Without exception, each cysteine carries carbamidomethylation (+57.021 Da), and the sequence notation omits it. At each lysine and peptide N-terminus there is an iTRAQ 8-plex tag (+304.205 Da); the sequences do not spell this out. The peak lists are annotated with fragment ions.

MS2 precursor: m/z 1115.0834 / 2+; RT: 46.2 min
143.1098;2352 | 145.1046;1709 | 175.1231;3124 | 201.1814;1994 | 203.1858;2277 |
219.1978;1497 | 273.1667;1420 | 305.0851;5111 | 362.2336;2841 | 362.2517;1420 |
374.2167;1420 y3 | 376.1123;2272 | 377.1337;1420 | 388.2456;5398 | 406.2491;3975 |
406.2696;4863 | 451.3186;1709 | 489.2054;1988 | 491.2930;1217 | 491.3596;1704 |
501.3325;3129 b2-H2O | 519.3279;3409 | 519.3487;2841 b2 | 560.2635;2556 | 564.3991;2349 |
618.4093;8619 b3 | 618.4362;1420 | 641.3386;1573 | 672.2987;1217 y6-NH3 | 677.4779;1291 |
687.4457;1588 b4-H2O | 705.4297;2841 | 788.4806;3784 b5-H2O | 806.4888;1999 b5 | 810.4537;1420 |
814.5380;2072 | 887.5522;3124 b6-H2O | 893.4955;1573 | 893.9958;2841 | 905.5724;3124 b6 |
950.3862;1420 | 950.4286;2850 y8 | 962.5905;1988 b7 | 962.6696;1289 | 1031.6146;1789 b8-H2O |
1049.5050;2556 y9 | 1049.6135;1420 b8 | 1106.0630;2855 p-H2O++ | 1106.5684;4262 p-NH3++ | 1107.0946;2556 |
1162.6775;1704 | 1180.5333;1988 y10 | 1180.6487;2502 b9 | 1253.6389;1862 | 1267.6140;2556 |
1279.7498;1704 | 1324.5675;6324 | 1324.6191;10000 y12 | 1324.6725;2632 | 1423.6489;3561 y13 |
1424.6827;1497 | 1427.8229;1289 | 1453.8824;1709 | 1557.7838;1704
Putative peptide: TLVSTVGSMVFNEGEAQR (prob. 0.99)
Modified residues: only the fixed ones; Precursor mass error: +4.9 ppm; Matched intensity: 40%; Cleavages seen: 9 of 17; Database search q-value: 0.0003; Source protein: Ribosome receptor lysine/proline rich domain-containing protein (RRBP1, A0ABI7VW53); Residues whose order the peaks leave open: T1-L2, S4-T5, F11-E15, A16-R18

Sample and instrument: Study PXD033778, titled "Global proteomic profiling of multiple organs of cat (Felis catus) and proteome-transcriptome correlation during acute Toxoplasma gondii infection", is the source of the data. The sample under study is from Felis catus. Experimental condition: time: 7 days post-infection. Protease used: trypsin. The instrument was TripleTOF 5600.